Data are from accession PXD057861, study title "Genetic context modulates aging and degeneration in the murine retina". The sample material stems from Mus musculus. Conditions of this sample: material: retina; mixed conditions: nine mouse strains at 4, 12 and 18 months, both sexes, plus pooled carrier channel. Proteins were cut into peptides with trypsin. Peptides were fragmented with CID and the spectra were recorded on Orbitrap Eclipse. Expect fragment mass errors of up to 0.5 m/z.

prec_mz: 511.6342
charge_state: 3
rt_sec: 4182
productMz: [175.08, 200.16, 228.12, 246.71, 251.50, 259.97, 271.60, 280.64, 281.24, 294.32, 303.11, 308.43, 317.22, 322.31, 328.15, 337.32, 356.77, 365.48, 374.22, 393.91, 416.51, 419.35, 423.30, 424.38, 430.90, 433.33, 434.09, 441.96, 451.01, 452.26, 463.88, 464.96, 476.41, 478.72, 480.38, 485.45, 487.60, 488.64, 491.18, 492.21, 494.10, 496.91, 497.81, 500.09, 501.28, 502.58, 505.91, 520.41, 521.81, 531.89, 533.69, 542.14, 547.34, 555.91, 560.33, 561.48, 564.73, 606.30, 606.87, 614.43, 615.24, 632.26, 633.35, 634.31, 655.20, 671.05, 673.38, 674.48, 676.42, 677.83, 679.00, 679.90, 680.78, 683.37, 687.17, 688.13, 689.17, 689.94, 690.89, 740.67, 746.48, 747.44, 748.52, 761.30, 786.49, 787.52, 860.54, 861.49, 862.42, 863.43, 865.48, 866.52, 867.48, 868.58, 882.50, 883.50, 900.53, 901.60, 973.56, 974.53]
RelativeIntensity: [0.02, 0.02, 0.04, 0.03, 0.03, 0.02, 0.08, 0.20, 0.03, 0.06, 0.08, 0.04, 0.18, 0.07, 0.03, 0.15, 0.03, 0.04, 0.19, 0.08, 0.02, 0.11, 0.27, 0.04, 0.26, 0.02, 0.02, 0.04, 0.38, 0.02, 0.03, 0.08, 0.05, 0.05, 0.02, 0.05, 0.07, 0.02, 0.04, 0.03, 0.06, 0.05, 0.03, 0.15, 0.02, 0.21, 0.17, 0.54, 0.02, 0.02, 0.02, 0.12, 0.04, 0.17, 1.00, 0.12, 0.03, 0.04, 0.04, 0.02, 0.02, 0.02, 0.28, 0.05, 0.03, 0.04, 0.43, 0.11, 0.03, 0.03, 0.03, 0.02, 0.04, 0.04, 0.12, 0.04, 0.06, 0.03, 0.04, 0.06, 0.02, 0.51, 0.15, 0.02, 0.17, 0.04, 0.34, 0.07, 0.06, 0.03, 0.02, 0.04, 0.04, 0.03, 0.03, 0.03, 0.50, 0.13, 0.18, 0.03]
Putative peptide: (tmtpro)-NTINLIHTFR (0.99)
Mods: a TMTpro tag on the N-terminus | Elemental formula: C63[13C]7H114N18[15N]2O18 | Theoretical neutral mass: 1531.8796 Da | Bonds covered: 8 of 9 | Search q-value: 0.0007 | Protein: Actin-related protein 2/3 complex subunit 2 (Arpc2, Q9CVB6) | Precursor neutral mass: 1531.881 Da | Termini: one end was not made by the enzyme | Order not shown by the fragments: T8-F9
Labelled peaks: 175.08 [y1]; 280.64 [y4(2+)]; 317.22 [b3(2+)]; 337.32 [y5(2+)]; 374.22 [b4(2+)]; 393.91 [y6(2+)]; 419.35 [b1]; 423.30 [y3]; 424.38 [y3 M+1]; 430.90 [b5(2+)]; 451.01 [y7(2+)]; 505.91 [precursor-H2O(3+)]; 520.41 [b2]; 555.91 [b7(2+)]; 560.33 [y4]; 561.48 [y4 M+1]; 633.35 [b3]; 634.31 [b3 M+1]; 673.38 [y5]; 674.48 [y5 M+1]; 747.44 [b4]; 748.52 [b4 M+1]; 786.49 [y6]; 787.52 [y6 M+1]; 860.54 [b5]; 861.49 [b5 M+1]; 900.53 [y7]; 901.60 [y7 M+1]; 973.56 [b6]; 974.53 [b6 M+1]